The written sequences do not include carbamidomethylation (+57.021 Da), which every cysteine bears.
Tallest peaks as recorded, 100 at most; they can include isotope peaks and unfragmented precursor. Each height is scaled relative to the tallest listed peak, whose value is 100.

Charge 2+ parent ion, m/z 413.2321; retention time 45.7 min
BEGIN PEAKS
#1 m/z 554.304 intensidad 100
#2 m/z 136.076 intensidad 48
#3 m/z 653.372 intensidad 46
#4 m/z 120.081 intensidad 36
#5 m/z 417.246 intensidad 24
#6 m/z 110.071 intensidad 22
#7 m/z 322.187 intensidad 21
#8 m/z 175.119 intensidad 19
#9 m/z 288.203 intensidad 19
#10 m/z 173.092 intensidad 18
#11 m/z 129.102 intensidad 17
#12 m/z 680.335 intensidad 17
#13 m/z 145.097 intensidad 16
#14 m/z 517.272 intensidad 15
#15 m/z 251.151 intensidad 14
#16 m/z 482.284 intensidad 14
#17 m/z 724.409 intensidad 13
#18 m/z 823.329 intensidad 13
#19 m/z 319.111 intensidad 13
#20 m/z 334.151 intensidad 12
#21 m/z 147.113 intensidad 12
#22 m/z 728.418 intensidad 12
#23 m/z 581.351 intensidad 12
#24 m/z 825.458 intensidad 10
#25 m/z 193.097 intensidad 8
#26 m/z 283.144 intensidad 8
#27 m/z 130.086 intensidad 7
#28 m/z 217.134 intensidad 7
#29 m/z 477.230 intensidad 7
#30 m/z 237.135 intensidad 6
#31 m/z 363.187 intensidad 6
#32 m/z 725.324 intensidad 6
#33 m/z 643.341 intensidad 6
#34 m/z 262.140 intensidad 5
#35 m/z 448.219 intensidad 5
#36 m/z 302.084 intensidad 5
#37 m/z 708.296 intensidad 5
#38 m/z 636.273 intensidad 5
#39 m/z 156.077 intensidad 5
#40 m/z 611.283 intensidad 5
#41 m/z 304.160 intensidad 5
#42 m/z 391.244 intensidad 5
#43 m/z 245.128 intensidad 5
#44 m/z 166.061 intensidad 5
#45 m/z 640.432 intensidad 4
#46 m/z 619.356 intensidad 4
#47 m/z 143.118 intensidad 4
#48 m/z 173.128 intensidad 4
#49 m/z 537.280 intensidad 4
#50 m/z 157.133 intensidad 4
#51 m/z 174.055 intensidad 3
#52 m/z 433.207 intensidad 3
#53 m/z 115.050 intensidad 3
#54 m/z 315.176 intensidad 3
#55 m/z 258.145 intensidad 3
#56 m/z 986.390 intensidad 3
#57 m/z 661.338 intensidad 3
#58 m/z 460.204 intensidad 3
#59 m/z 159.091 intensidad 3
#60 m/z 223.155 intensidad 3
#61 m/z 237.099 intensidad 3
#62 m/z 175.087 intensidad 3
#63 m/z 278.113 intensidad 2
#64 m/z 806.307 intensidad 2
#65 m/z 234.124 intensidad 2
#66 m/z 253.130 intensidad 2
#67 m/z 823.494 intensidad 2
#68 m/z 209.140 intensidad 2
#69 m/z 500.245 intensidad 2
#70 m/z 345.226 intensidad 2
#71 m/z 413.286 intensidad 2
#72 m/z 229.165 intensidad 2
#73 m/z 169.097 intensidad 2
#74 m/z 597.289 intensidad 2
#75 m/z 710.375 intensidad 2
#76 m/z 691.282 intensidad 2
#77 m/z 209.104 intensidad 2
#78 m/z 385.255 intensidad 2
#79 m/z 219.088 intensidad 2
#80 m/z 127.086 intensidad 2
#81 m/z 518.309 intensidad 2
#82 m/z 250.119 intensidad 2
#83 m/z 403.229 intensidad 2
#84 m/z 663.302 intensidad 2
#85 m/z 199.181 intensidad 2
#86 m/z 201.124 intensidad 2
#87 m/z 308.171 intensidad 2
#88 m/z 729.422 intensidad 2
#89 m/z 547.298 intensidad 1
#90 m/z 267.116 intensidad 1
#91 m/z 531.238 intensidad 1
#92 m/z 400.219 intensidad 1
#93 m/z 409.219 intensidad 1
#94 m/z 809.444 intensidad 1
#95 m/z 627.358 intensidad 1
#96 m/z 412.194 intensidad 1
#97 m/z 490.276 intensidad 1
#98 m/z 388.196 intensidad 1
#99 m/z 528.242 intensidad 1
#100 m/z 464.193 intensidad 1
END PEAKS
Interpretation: TAVHLER - confident
Matched intensity: 36%
Neutral mass: 824.450 Da
Residues the ladder does not order: none
Assignments: imm(H) at 110.071 | a2 at 145.097 | b2 at 173.092 | y1 at 175.119 | y2 at 304.160 | int(AVH) at 308.171 | y3-NH3 at 400.219 | b4 at 409.219 | y3 at 417.246 | y4-NH3 at 537.280 | y4 at 554.304 | y5 at 653.372 | y6 at 724.409 | precursor at 825.458

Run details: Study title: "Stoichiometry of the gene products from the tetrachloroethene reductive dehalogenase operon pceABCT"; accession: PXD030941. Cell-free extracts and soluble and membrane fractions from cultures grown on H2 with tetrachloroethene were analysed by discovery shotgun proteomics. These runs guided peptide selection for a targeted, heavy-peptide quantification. Cleaved with trypsin. Spectra were acquired on Orbitrap Exploris 480.